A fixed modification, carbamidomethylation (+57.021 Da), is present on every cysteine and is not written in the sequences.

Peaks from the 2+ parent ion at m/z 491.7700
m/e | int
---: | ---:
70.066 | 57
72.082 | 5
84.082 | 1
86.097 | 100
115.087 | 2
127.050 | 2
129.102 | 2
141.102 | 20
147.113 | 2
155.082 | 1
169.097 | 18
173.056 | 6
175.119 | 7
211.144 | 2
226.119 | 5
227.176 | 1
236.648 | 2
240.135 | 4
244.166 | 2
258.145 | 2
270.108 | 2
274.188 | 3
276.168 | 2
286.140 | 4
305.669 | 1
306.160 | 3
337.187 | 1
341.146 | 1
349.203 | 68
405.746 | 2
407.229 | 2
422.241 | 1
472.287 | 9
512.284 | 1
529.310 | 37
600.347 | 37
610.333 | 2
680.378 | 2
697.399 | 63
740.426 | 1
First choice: GDLPAGPVTR
Confidence: 99%
Competing matches: none close
Elemental formula: C42H71N13O14
Intensity explained: 93%
Cleavages seen: 7 of 9
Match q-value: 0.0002
Protein match: 5'-nucleotidase family protein (MXAN_2470, Q1D9I3)
Location: 390-399
Organism: Myxococcus xanthus
Ions assigned: 86.097 -> imm(L/I), 349.203 -> y7^2+, 697.399 -> y7, 70.066 -> imm(P), 600.347 -> y6, 529.310 -> y5, 141.102 -> internal-PA-CO, 169.097 -> internal-PA, 472.287 -> y4, 175.119 -> y1, 173.056 -> b2, 72.082 -> imm(V), 226.119 -> internal-PAG, 286.140 -> b3, 258.145 -> a3, 405.746 -> y8^2+, 680.378 -> y7-NH3, 276.168 -> y2, 211.144 -> internal-LP, 512.284 -> y5-NH3, 155.082 -> internal-GP, 422.241 -> internal-PAGPV

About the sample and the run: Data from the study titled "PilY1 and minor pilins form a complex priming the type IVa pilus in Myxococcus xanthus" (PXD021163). Species: Myxococcus xanthus DK 1622. The sample: strain: DK1622 derivative. Proteins were subjected to digestion with trypsin. Tandem mass spectra were obtained on Q Exactive.